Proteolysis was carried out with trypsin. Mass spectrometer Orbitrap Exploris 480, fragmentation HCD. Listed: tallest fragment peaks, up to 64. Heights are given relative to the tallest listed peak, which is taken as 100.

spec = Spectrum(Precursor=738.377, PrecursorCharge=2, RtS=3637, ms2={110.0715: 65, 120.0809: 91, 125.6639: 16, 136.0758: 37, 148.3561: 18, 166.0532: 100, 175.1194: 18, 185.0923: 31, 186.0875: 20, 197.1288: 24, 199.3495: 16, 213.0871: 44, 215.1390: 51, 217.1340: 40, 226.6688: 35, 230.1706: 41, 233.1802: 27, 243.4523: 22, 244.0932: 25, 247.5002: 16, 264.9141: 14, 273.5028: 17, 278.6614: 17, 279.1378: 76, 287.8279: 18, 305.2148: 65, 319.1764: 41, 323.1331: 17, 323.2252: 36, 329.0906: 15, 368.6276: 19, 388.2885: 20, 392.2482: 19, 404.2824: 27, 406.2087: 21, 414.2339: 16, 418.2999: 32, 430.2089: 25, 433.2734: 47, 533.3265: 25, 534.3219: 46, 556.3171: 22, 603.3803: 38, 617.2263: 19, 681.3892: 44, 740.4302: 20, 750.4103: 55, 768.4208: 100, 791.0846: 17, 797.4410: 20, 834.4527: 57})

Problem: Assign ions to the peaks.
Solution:
y1: 166.0532
b4: 768.4208
Imm-F: 120.0809
y2: 279.1378
tag ion: 305.2148
b4-H2O: 750.4103
y2-CH4SO: 215.1390
b1: 433.2734
b2: 534.3219
b3: 681.3892
internal-PFGQ: 430.2089
a4: 740.4302

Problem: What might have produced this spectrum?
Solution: [+304.2071]-QTFSPFGQIM[+15.9949]
How sure: very high

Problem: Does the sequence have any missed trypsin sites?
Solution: The peptide contains none.

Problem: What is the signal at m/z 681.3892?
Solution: You are looking at b3 at m/z 681.3892, which corresponds to the first 3 residues (QTF), charge 1+.

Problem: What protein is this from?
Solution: Cytotoxic granule associated RNA binding protein TIA1 (TIA1, P31483), residues 232 to 241; it is shared, with other genes numbering 1.

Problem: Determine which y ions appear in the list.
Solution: y1 and y2.